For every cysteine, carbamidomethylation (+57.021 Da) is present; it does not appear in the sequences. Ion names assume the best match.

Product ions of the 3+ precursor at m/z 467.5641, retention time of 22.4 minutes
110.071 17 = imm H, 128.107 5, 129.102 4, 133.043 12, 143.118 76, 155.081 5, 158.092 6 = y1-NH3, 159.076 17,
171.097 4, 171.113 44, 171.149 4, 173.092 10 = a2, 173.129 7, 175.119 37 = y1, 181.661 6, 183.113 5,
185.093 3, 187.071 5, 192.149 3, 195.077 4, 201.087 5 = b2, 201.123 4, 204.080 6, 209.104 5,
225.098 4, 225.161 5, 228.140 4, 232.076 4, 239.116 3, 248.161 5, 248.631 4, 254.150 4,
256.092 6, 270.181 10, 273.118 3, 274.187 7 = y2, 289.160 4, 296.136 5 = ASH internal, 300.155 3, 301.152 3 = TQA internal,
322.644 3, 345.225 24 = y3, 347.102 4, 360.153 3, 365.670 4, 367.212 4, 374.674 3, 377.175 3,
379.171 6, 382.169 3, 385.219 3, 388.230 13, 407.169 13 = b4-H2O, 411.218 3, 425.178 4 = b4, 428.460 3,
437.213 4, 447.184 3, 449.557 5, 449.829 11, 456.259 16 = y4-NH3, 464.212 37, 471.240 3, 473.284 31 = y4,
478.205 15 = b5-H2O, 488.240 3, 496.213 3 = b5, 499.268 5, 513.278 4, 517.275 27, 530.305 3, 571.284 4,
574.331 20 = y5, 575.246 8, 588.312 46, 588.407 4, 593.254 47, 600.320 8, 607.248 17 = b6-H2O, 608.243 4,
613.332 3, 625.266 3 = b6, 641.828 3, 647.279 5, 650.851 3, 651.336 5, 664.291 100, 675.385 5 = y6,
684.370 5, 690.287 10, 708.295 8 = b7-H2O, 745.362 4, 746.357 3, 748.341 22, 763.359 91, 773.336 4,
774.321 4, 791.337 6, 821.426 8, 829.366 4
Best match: EASHAETTTQAVR, probability 99%
Modifications: none; Monoisotopic mass: 1399.6692 Da; Precursor error: +0.9 ppm; Explained intensity: 23%; Backbone bonds with an ion: 10 of 12; Observed mass: 1399.670 Da; Residues whose order the peaks leave open: E1-A2, S3-H4
Likely interfering peptide: DACAEVNR, charge 2, m/z 467.71; its peaks: 187.071 [b2]; 289.160 [y2]; 347.102 [b3]; 388.230 [y3]; 517.275 [y4]; 588.312 [y5]; 748.341 [y6]

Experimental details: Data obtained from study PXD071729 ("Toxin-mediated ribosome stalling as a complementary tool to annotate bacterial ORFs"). Organism: Mycobacterium tuberculosis H37Rv. The digest was prepared with trypsin. The instrument used was Orbitrap Eclipse.